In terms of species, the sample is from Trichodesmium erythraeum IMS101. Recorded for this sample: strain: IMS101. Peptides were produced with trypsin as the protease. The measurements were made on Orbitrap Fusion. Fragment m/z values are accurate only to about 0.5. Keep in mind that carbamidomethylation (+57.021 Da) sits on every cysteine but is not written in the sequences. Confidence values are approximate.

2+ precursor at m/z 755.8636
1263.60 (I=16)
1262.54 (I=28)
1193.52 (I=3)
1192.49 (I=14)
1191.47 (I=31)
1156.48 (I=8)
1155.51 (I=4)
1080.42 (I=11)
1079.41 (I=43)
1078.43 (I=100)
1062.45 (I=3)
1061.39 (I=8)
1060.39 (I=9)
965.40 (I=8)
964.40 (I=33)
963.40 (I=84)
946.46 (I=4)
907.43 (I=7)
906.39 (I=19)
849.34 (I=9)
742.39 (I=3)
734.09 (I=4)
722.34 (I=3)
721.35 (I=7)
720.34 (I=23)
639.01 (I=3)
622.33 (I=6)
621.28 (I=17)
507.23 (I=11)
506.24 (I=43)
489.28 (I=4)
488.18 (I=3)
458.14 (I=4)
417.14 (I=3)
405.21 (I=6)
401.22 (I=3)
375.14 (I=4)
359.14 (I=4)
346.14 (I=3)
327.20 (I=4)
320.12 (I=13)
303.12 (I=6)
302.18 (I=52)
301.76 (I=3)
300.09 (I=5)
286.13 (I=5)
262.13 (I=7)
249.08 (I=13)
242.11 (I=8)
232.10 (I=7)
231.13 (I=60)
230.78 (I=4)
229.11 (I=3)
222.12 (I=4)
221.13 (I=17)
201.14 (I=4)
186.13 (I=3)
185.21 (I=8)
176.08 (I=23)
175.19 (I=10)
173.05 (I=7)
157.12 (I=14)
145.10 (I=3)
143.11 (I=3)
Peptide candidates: {"FTALN[+0.9840]GGEVDMLSR": "98%"}
Chemical formula: C64H103N17O23S
Monoisotopic mass: 1509.7133 Da
Matched intensity: 80%
Backbone bonds with an ion: 12 of 13
Protein match: Extracellular solute-binding protein, family 3 (Tery_1998, Q113S7)
Position in protein: 92-105
Precursor neutral mass: 1509.713 Da
What each peak is:
y10	1078.43
y9	963.40
b2-H2O	231.13
b3-H2O	302.18
y10 iso1	1079.41
y4	506.24
y9 iso1	964.40
y11	1191.47
y12	1262.54
y6	720.34
y8	906.39
y5	621.28
a2	221.13
y12 iso1	1263.60
y1-H2O	157.12
y11 iso1	1192.49
b3	320.12
b2	249.08
y4 iso1	507.23
y1	175.19
y10-H2O	1060.39
y7	849.34
y6 iso1	721.35
y8 iso1	907.43
y2	262.13
y5 iso1	622.33
a4	405.21
y4-NH3	489.28
y3	375.14
y9-NH3	946.46
y4-H2O	488.18